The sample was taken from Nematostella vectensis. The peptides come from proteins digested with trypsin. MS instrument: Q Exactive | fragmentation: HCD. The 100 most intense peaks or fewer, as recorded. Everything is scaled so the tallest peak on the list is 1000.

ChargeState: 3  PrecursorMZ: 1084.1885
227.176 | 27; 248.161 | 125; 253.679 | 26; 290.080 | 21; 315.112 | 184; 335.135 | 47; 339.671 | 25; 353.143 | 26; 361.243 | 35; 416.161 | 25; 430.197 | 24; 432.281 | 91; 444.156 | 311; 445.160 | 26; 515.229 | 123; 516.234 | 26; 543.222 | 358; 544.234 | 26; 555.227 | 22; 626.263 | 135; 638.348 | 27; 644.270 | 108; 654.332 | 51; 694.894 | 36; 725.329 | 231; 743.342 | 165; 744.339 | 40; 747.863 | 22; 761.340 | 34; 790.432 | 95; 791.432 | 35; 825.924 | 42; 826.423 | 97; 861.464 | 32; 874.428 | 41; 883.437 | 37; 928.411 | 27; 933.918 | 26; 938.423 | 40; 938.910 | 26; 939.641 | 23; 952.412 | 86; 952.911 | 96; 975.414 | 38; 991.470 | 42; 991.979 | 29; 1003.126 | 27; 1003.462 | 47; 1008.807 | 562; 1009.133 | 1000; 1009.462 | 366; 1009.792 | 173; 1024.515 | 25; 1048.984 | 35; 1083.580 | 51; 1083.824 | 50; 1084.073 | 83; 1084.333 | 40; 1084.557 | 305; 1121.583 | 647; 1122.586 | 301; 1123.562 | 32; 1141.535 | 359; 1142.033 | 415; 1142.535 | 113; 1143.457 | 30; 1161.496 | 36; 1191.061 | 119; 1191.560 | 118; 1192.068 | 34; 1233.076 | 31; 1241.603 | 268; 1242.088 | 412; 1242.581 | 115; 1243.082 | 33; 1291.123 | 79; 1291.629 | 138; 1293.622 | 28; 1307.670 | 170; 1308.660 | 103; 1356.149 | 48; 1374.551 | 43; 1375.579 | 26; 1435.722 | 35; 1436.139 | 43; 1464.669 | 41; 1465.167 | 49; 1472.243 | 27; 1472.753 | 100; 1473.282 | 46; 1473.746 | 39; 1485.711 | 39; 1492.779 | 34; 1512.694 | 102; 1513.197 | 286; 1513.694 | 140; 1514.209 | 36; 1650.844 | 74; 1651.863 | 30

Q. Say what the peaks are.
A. y(2) +TK = 248.161 | y(3) +I = 361.243 | y(4) +A = 432.281 | y(8) = 790.432 | y(9) +A = 861.464 | y(10) +Y = 1024.515 | y(11) +P = 1121.583 | y(12) +W = 1307.670 | y(12)++ = 654.332 | y(14) +GK = 1492.779 | y(16) +GT = 1650.844 | y(16)++ = 825.924 | y(17)++ +D = 883.437 | y(19)++ +TD = 991.470 | y(20)++ +D = 1048.984 | y(22)++ +GQ = 1141.535 | y(23)++ +V = 1191.061 | y(24)++ +T = 1241.603 | y(25)++ +V = 1291.123 | y(29)++ = 1512.694 | b(2) +LI = 227.176 | y(17)-H2O++ = 874.428 | y(24)-NH3++ = 1233.076 | internal PGC(cam) = 315.112 | internal PGC(cam)E = 444.156 | internal PGC(cam)EV = 543.222 | internal PGC(cam)EVT = 644.270 | internal PGC(cam)E isotope = 445.160 | y(8) isotope = 791.432 | y(19)++ isotope = 991.979 | y(11) isotope = 1122.586 | y(22)++ isotope = 1142.033 | y(22)++ 2nd isotope = 1142.535 | y(23)++ isotope = 1191.560 | y(23)++ 2nd isotope = 1192.068 | y(25)++ isotope = 1291.629 | y(29)++ isotope = 1513.197 | y(29)++ 2nd isotope = 1513.694 | y(29)++ 3rd isotope = 1514.209

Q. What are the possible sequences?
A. LIPGC(cam)EVTVGQDTDDGTGKWPYAGTAEAITK (confidence 99%)

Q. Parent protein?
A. DJ-1/PfpI domain-containing protein (NEMVEDRAFT_v1g176647, A7T5R8), residues 179 to 209 (not unique: other genes encoding it, 1).

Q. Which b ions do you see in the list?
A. b2.

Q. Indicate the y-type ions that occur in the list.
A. y2, y3, y4, y8, y9, y10, y11, y12, y14, y16, y17, y19, y20, y22, y23, y24, y25 and y29.

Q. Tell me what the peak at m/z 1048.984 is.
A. The peak at m/z 1048.984 is y(20)++: the last 20 residues (DTDDGTGKWPYAGTAEAITK), charge 2+.